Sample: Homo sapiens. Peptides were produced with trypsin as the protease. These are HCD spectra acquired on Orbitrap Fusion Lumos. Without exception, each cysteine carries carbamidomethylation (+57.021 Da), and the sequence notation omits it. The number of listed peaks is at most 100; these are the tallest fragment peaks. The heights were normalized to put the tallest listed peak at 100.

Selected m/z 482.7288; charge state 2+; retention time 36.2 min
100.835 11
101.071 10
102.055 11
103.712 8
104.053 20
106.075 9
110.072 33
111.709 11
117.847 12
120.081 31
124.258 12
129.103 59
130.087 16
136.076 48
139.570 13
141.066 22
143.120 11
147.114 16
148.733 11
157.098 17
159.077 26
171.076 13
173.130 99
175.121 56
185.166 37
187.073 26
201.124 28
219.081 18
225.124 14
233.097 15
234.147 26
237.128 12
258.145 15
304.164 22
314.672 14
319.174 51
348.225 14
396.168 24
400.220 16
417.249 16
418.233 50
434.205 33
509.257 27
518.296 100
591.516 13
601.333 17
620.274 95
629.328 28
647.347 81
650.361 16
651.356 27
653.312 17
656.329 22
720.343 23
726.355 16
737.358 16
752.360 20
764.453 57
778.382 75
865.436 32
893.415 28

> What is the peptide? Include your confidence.
ADMETLQ(deam)R (99%)

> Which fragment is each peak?
175.121: y1, 304.164: y2, 417.249: y3, 518.296: y4, 647.347: y5, 778.382: y6, 893.415: y7, 187.073: b2, 400.220: y3-NH3, 629.328: y5-H2O, 159.077: a2, 102.055: E immonium, 104.053: M immonium

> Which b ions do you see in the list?
b2.

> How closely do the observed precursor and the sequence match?
Expected m/z 482.7238; deviation +10.3 ppm.